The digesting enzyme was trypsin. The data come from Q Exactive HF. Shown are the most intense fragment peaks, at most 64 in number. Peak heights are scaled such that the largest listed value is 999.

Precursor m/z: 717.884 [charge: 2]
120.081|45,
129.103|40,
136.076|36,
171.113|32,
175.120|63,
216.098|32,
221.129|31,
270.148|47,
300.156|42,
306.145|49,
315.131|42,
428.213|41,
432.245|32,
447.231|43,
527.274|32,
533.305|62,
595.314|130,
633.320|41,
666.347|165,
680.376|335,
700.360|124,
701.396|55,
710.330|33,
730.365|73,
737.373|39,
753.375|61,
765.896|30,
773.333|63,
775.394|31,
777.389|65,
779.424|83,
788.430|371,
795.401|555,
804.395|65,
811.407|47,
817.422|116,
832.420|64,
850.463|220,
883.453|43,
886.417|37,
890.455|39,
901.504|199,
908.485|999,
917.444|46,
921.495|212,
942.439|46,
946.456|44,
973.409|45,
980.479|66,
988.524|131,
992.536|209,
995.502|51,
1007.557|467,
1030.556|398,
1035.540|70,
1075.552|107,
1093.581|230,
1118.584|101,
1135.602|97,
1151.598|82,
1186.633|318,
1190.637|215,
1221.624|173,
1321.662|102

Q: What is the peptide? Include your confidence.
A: LGEQVLDFSVATR
Estimated probability: 0.99

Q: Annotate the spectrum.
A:
y1 175.120
y5 533.305
y6 680.376
y7 795.401
y8 908.485
y9 1007.557
y10 1135.602
y12 1321.662
b2 171.113
b3 300.156
b4 428.213
b5 527.274
y7-H2O 777.389
y10-NH3 1118.584
b7-H2O 737.373
internal-GEQ 315.131
F immonium 120.081

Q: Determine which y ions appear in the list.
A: y1, y5, y6, y7, y8, y9, y10 and y12.

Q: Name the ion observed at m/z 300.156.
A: The peak at m/z 300.156 comes from b3, that is, the first 3 residues (LGE), charge 1+.

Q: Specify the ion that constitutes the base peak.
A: The annotation at m/z 908.485 is y8, which stands for the last 8 residues (LDFSVATR), charge 1+.

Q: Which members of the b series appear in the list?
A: b2, b3, b4 and b5.